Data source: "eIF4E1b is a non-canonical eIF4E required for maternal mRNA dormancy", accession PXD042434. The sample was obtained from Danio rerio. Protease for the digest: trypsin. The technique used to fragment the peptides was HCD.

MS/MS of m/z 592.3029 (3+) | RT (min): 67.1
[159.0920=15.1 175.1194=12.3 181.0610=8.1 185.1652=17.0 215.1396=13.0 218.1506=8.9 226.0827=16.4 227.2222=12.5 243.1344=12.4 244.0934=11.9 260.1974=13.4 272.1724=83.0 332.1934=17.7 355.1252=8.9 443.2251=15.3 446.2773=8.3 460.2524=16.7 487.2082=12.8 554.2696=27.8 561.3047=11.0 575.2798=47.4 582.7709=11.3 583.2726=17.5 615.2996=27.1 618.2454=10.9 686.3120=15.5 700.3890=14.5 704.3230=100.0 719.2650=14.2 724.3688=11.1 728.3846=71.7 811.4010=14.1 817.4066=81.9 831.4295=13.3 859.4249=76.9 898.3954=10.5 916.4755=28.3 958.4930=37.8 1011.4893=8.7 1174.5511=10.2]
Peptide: KIEEDLMVIEDQNAK (0.99)
Mass error: +2.8 ppm; Intensity explained: 65%; Bond coverage: 9 of 14; Protein's organism: Danio rerio; Measured neutral mass: 1773.887 Da; Residues the ladder does not order: K1-D5, A14-K15
Assigned peaks:
[159.0920=15.1 [unassigned] 175.1194=12.3 [unassigned] 181.0610=8.1 [unassigned] 185.1652=17.0 [unassigned] 215.1396=13.0 [int. IE-CO] 218.1506=8.9 [y2] 226.0827=16.4 [unassigned] 227.2222=12.5 [unassigned] 243.1344=12.4 [int. IE] 244.0934=11.9 [int. DQ] 260.1974=13.4 [unassigned] 272.1724=83.0 [unassigned] 332.1934=17.7 [y3] 355.1252=8.9 [unassigned] 443.2251=15.3 [y4-NH3] 446.2773=8.3 [unassigned] 460.2524=16.7 [y4] 487.2082=12.8 [int. IEED] 554.2696=27.8 [unassigned] 561.3047=11.0 [unassigned] 575.2798=47.4 [y5] 582.7709=11.3 [unassigned] 583.2726=17.5 [unassigned] 615.2996=27.1 [b5] 618.2454=10.9 [unassigned] 686.3120=15.5 [y6-H2O] 700.3890=14.5 [a6] 704.3230=100.0 [y6] 719.2650=14.2 [unassigned] 724.3688=11.1 [unassigned] 728.3846=71.7 [b6] 811.4010=14.1 [unassigned] 817.4066=81.9 [y7] 831.4295=13.3 [a7] 859.4249=76.9 [b7] 898.3954=10.5 [unassigned] 916.4755=28.3 [y8] 958.4930=37.8 [b8] 1011.4893=8.7 [unassigned] 1174.5511=10.2 [unassigned]]